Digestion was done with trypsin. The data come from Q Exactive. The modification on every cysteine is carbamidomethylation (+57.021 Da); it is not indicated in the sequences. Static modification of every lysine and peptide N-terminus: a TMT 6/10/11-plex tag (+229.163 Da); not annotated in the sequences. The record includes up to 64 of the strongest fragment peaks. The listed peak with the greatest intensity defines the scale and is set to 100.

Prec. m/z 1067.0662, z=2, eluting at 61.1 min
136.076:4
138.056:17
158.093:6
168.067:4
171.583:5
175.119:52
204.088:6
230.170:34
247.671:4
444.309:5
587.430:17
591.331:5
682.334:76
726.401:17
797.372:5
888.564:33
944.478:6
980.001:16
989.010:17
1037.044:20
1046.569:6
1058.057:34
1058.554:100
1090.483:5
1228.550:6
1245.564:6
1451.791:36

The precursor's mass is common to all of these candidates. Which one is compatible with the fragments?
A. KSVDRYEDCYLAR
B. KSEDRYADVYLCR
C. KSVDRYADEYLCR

A
b and y ions matched in the spectrum: 10 for A, 3 for B and 5 for C.

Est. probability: 98%
Annotated peaks: 136.08 -> imm. Y | 158.09 -> y1-NH3 | 175.12 -> y1 | 230.17 -> whole tag | 587.43 -> b1 | 682.33 -> y5 | 726.40 -> b8^2+ | 797.37 -> y6 | 888.56 -> b4 | 944.48 -> b11^2+ | 980.00 -> b12^2+ | 1058.06 -> precursor-H2O^2+ | 1058.55 -> precursor-NH3^2+ | 1228.55 -> y9-NH3 | 1245.56 -> y9 | 1451.79 -> b8